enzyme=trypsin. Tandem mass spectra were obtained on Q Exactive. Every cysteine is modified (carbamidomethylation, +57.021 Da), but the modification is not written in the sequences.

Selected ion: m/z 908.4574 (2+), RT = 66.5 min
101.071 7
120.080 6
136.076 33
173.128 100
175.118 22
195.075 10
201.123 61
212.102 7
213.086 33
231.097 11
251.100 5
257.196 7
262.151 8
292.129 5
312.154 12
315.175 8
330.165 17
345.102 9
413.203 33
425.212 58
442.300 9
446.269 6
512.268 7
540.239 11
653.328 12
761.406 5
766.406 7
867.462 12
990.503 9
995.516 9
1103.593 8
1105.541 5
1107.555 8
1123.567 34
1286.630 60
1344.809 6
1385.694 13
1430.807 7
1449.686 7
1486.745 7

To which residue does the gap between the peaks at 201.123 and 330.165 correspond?
It works out to 129.042, which fits glutamate (E) (residue mass 129.043).

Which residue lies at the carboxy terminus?
It is arginine (R).

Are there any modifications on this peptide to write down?
No, none to report.

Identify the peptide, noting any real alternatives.
1. SIETVYQQTLLDYSR (99%)

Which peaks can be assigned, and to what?
101.071: immonium Q
136.076: immonium Y
173.128: a2
175.118: y1
201.123: b2
213.086: int(ET-H2O)
231.097: int(ET)
251.100: int(YS)
262.151: y2
292.129: int(YQ)
312.154: b3-H2O
330.165: b3
413.203: b4-H2O
425.212: y3
512.268: b5-H2O
540.239: y4
653.328: y5
766.406: y6
867.462: y7
995.516: y8
1123.567: y9
1286.630: y10
1385.694: y11
1486.745: y12